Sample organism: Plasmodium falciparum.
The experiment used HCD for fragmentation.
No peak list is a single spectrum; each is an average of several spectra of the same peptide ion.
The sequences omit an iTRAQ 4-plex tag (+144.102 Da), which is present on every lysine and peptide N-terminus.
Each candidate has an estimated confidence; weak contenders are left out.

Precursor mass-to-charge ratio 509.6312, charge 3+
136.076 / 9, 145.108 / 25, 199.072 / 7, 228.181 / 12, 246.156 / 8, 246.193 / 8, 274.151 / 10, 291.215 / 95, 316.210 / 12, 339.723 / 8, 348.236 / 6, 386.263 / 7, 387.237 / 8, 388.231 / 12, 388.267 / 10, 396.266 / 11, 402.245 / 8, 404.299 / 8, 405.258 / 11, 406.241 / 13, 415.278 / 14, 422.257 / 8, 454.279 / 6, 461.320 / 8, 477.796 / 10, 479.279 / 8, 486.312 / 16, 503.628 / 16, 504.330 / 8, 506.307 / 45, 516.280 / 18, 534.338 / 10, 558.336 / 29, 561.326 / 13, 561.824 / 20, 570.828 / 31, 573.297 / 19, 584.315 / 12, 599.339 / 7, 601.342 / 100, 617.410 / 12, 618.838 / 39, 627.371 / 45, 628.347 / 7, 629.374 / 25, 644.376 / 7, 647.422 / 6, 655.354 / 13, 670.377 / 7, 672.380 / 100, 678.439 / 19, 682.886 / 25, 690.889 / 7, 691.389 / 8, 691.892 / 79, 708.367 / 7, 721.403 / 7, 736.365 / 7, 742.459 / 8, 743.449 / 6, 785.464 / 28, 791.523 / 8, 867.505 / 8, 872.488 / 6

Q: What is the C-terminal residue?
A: Lysine (K)

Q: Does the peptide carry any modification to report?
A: No reportable modification.

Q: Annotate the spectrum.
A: 291.215 y1 | 627.371 y8^2 | 506.307 y6^2 | 618.838 b8^2 | 570.828 y7^2 | 145.108 whole tag | 561.824 y7-18^2 | 573.297 b4 | 678.439 y3 | 516.280 b3 | 503.628 prec-18^3 | 406.241 y2 | 561.326 b7^2 | 388.231 y2-18 | 396.266 y4^2 | 477.796 y5^2 | 274.151 b1 | 136.076 imm Y | 246.156 a1 | 387.237 b2 | 339.723 y3^2 | 791.523 y4 | 736.365 b5 | 708.367 a5

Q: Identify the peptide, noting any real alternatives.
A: EIEGYIKDK (99%)

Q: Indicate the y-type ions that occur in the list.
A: y1, y2, y3, y4, y5, y6, y7 and y8.